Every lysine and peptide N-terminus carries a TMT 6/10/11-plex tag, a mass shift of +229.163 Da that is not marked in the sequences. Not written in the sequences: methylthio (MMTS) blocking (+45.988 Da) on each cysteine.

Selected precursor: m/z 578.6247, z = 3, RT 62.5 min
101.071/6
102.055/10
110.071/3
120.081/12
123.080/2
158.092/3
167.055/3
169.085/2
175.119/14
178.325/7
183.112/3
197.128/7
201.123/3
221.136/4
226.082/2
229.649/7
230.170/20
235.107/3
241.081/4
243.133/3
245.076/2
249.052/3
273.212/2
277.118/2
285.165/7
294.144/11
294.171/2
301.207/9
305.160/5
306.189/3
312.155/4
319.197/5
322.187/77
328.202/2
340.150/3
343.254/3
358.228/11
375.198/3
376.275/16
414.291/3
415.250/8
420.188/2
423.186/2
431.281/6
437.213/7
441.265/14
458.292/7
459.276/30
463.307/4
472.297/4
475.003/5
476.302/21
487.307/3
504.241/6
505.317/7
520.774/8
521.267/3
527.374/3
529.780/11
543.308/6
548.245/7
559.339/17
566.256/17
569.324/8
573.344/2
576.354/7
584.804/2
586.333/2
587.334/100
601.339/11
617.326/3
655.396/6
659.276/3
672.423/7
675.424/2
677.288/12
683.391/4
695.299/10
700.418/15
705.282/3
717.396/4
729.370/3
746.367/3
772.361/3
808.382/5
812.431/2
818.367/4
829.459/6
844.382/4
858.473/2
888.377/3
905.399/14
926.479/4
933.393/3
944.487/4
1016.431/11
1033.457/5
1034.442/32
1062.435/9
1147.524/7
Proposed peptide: AGTQIEN[-17.0265]IEEDFR
Probability: 90%
Other candidates: n/a
Molecular formula: C72[13C]4H117N18[15N]O27
Calculated mass: 1732.8471 Da
Mass error: +3.0 ppm
Intensity explained: 63%
Cleavages seen: 12 of 12
Stretches of unproven order: none
Ion assignments: 101.071 immonium Q; 102.055 immonium E; 120.081 immonium F; 158.092 y1-NH3+; 175.119 y1+; 230.170 cleaved tag; 243.133 int(IE); 245.076 int(ED); 273.212 a1+; 301.207 b1+; 305.160 y2-NH3+; 322.187 y2+; 340.150 int(IEN[-17.0265]); 358.228 b2+; 420.188 y3-NH3+; 431.281 a3+; 437.213 y3+; 441.265 b3-H2O+; 459.276 b3+; 548.245 y4-H2O+; 559.339 a4+; 566.256 y4+; 569.324 b4-H2O+; 587.334 b4+; 672.423 a5+; 677.288 y5-H2O+; 683.391 b5-NH3+; 695.299 y5+; 700.418 b5+; 808.382 y6+; 812.431 b6-NH3+; 829.459 b6+; 888.377 y7-NH3+; 905.399 y7+; 926.479 b7+; 1016.431 y8-H2O+; 1034.442 y8+; 1147.524 y9+

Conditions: organism=Mus musculus. The sample: strain: C57BL/6J; material: quadriceps muscle; extract: TiO2 phosphopeptide enrichment (acetyl-lysine flow-through); sex: female; mixed groups: young, aged, aged + Corylin, pooled reference. The proteins were cleaved with trypsin. For these measurements the instrument was Orbitrap Fusion Lumos.